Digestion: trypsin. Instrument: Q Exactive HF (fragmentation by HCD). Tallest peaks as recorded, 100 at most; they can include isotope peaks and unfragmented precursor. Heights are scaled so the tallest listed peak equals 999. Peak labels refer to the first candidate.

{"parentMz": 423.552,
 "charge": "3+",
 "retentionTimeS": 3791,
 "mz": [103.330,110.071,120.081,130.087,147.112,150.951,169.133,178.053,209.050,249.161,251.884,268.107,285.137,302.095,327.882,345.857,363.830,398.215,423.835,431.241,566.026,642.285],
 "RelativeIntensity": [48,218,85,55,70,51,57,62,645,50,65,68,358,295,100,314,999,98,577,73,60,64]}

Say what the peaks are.
y1 +K 147.11; y3 +FH 431.24; b2 +FH 285.14; b3 +I 398.22; b5 +ED 642.29; y1-NH3 130.09; H immonium 110.07; F immonium 120.08

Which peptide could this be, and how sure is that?
FHIEDPVFHK
Estimated confidence: 0.99

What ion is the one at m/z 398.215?
Ion b3 is the peak at m/z 398.215: the first 3 residues (FHI), charge 1+.

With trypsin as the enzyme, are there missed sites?
Zero missed sites.

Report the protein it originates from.
tRNA (guanine(37)-N(1))-methyltransferase 1 (At3g56120, Q93YU6), residues 433 to 442 (shared; other genes: 3).